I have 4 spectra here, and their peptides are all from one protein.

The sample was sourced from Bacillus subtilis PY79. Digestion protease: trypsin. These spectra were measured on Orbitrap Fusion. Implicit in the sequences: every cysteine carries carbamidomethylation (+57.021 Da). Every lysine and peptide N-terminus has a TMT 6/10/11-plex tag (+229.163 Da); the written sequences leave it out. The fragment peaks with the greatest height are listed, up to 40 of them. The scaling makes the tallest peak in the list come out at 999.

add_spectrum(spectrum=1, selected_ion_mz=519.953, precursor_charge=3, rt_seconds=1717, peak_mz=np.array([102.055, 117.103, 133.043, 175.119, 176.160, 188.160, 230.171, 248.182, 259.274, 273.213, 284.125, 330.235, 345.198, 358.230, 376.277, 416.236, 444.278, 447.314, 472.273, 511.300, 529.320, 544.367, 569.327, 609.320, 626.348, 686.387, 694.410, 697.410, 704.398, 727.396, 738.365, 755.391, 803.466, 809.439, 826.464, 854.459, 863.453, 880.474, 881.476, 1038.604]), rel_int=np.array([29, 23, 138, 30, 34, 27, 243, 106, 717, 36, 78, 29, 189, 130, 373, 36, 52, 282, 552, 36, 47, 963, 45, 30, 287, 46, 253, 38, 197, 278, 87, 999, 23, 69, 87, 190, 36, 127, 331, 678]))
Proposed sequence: QNPGEVCPAK
Certainty: 99%
Assigned peaks:
y1	376.277
y2	447.314
y3	544.367
y4	704.398
y5	803.466
b1	358.230
b2	472.273
b3	569.327
b4	626.348
b5	755.391
b6	854.459
y4-H2O	686.387
b4-NH3	609.320
b5-NH3	738.365
a1	330.235
a2	444.278
a5	727.396
a6	826.464
PGE internal	284.125
E immonium	102.055
C(cam) immonium	133.043
tag ion	230.171

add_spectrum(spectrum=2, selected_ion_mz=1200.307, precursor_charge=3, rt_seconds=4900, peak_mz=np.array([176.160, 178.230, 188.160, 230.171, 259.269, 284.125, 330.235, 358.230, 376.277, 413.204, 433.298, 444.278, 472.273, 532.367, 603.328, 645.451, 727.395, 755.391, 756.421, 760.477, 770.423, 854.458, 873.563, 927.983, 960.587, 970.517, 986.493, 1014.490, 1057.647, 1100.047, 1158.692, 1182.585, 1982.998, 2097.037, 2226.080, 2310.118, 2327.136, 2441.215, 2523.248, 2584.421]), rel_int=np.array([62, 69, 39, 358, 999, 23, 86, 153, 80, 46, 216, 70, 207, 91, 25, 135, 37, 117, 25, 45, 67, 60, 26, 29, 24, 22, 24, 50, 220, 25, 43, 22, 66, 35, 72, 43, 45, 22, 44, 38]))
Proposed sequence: QNPGEVCPAKWEEGGETLTPSLDLVGK
Certainty: 99%
Assigned peaks:
y1	376.277
y2	433.298
y3	532.367
y4	645.451
y5	760.477
y6	873.563
y7	960.587
y8	1057.647
y9	1158.692
b1	358.230
b2	472.273
b5	755.391
b6	854.458
b7	1014.490
b9	1182.585
b10^2	770.423
b12^2	927.983
b18	2441.215
b17-H2O	2310.118
a1	330.235
a2	444.278
a5	727.395
a7	986.493
PGE internal	284.125
PSLD internal	413.204
PAKWEE internal	970.517
tag ion	230.171

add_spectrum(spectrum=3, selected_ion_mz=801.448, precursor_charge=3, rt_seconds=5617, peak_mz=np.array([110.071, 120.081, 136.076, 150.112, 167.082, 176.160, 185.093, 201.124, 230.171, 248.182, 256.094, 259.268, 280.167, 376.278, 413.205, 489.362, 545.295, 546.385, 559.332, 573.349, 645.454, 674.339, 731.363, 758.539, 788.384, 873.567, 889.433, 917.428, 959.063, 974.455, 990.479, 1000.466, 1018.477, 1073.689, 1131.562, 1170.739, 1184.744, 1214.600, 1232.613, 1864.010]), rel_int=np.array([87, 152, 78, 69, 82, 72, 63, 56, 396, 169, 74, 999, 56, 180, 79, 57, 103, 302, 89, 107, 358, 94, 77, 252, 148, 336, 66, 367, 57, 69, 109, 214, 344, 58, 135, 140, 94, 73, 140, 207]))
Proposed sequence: WEEGGETLTPSLDLVGKI
Certainty: 99%
Assigned peaks:
y2	489.362
y3	546.385
y4	645.454
y5	758.539
y6	873.567
y8	1073.689
y9	1170.739
b2	545.295
b3	674.339
b4	731.363
b5	788.384
b6	917.428
b7	1018.477
b8	1131.562
b9	1232.613
b7-H2O	1000.466
b9-H2O	1214.600
a6	889.433
a7	990.479
PS-H2O internal	167.082
PS internal	185.093
SL internal	201.124
PSLD internal	413.205
tag ion	230.171

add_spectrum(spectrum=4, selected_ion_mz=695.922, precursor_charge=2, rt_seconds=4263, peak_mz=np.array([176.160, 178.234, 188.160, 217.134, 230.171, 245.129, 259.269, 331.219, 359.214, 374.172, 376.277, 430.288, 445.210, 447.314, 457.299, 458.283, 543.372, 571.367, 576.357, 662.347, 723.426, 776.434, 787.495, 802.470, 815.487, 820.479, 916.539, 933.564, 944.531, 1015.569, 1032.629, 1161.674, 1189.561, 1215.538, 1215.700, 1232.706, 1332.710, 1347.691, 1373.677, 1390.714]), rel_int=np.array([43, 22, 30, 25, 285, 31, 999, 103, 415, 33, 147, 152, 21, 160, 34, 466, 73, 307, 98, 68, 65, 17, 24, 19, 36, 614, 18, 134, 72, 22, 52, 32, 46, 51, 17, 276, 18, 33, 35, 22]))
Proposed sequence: EVLPFEAK
Certainty: 99%
Assigned peaks:
y1	376.277
y2	447.314
y3	576.357
y4	723.426
y5	820.479
y6	933.564
y7	1032.629
b1	359.214
b2	458.283
b3	571.367
b5	815.487
b6	944.531
b7	1015.569
y5-H2O	802.470
y6-NH3	916.539
a1	331.219
a2	430.288
a3	543.372
a5	787.495
PF-CO internal	217.134
PF internal	245.129
PFE internal	374.172
PFEA internal	445.210
tag ion	230.171

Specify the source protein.
Alkyl hydroperoxide reductase C (ahpC, P80239).

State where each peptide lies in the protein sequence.
EVLPFEAK (7-14), QNPGEVCPAK (160-169), QNPGEVCPAKWEEGGETLTPSLDLVGK (160-186), WEEGGETLTPSLDLVGKI (170-187).

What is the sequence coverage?
36 of 187 residues, which is 19%.